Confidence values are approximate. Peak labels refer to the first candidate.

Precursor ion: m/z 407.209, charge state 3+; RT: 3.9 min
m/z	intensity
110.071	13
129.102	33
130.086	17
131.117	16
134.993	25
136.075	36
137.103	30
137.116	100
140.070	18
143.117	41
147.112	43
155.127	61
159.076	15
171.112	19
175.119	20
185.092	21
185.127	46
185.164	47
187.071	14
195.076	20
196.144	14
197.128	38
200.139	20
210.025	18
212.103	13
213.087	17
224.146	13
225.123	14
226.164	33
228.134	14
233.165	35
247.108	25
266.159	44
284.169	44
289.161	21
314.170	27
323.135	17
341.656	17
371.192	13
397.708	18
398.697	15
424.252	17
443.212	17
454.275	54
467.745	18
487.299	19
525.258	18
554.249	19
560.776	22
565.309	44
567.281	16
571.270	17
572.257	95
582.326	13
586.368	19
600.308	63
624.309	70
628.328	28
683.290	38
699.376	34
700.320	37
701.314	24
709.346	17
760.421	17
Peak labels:
| m/z | ion |
|---|---|
| 155.127 | y1 |
| 226.164 | y2 |
| 567.281 | y5 |
| 624.309 | y6 |
| 760.421 | y7 |
| 467.745 | y9^2 |
| 525.258 | y10^2 |
| 560.776 | y11^2 |
| 171.112 | b2 |
| 137.116 | y1-H2O |
| 143.117 | a2 |
Sequence: VADSSK[Label:13C(6)15N(2)]GPDEAK[Label:13C(6)15N(2)]
Chance of being right: 99%
PTMs: a heavy SILAC label on K6 and a heavy SILAC label on K12
Formula: C37[13C]12H82N10[15N]4O21
Theoretical neutral mass: 1218.6063 Da
Share of listed intensity explained: 23%
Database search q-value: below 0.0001
Protein match: Heterogeneous nuclear ribonucleoprotein Q (SYNCRIP, O60506)
Protein's organism: Homo sapiens
Measured neutral mass: 1218.605 Da
Order not fixed by the main ion series: P8-E10

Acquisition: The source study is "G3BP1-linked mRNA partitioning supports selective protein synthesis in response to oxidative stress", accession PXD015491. Biological source: Homo sapiens. The sample: strain: PC-3; material: cells; extract: streptavidin pull-down of APEX-biotinylated proteins; silac mix: light empty-vector APEX control and heavy APEX-G3BP1. Proteins were cut into peptides with trypsin. The fragmentation method was HCD, and the measurements were made on Orbitrap Fusion Lumos.